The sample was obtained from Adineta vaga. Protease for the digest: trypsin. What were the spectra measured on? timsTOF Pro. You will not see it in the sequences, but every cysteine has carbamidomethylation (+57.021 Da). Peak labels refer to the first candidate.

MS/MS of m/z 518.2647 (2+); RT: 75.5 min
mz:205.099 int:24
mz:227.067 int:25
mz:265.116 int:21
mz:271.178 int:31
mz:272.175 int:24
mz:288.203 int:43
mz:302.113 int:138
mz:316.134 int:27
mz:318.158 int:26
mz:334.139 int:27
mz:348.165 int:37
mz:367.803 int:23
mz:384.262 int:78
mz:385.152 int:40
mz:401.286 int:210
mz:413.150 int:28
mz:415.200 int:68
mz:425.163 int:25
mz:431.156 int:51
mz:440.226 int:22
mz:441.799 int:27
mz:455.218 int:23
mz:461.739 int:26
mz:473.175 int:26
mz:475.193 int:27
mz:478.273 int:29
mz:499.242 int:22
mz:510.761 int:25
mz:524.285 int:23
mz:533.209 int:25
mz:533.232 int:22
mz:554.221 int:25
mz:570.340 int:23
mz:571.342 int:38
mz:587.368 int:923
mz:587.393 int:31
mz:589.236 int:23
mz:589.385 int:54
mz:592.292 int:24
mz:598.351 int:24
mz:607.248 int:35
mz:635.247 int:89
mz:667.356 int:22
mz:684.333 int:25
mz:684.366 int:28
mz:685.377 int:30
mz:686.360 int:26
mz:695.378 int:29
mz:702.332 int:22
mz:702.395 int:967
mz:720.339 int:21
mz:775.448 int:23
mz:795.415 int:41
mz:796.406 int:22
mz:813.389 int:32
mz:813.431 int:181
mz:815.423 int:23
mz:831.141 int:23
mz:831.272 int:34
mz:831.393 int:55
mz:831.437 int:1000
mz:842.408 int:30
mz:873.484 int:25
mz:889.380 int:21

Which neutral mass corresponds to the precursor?
1034.515 Da, calculated as (m/z − 1.00728) × 2.

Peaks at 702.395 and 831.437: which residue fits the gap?
The spacing of 129.042 matches glutamate (E), whose residue mass is 129.043.

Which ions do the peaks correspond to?
288.203 y2 +LR | 401.286 y3 +L | 587.368 y4 +W | 702.395 y5 +D | 831.437 y6 +E | 205.099 b2 +GF | 334.139 b3 +E | 635.247 b5 +DW | 271.178 y2-NH3 | 384.262 y3-NH3 | 570.340 y4-NH3 | 813.431 y6-H2O | 316.134 b3-H2O | 431.156 b4-H2O | 607.248 a5 | 302.113 int DW | 415.200 int DWL

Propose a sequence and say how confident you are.
- GFEDWLLR (confident, 99%)

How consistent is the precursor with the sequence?
By calculation the m/z is 518.2665, which means an error of -3.6 ppm.